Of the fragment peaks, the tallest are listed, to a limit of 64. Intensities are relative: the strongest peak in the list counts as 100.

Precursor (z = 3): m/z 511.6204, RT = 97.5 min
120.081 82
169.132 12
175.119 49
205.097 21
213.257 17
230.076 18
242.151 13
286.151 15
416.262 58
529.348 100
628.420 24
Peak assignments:
m/z 175.119: y1 +R
m/z 416.262: y3 +LQ
m/z 529.348: y4 +L
m/z 628.420: y5 +V
m/z 205.097: b2 +FG
m/z 286.151: y2-NH3
m/z 230.076: int. ND
m/z 242.151: int. LQ
m/z 120.081: F immonium
Call: FGASSLLNDVLLQR
Confidence: 90%
Molecular formula: C68H113N19O21
Calculated mass: 1531.8358 Da
Error: +2.3 ppm
Explained intensity: 93%
Backbone bonds with an ion: 5 of 13
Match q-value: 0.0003
Order not fixed by the main ion series: F1-G2, A3-D9, L12-Q13

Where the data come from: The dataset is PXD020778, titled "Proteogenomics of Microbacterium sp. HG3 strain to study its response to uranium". Source species: Microbacterium sp. The proteins were cleaved with trypsin. Instrument of acquisition: Q Exactive HF.